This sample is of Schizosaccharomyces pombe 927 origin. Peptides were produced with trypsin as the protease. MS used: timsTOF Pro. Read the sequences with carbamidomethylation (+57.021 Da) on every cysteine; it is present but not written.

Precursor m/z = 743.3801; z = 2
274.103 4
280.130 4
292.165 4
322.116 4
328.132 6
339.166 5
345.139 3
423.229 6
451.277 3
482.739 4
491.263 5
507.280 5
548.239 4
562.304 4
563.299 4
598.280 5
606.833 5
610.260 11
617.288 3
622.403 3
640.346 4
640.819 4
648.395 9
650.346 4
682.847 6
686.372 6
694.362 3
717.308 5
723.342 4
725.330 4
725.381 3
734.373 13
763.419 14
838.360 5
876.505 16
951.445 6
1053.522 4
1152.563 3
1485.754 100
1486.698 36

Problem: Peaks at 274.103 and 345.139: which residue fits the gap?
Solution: The step is 71.036; alanine (A) has residue mass 71.037 and matches it.

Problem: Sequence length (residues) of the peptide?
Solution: Number of residues: 14.

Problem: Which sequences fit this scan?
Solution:
#1 DASAQHIDLLSSTK | 0.99

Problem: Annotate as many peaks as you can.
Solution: 1485.754: precursor | 876.505: y8 | 763.419: y7 | 734.373: precursor-H2O++ | 610.260: b6 | 648.395: y6 | 951.445: b9 | 838.360: b8 | 606.833: y11++ | 507.280: y9++ | 650.346: y12++ | 274.103: b3 | 562.304: y10-H2O++ | 723.342: b7 | 345.139: b4

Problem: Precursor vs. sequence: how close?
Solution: Against the calculated m/z of 743.3808, the error is -1.0 ppm.

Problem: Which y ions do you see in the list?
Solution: y6, y7, y8, y9, y11 and y12.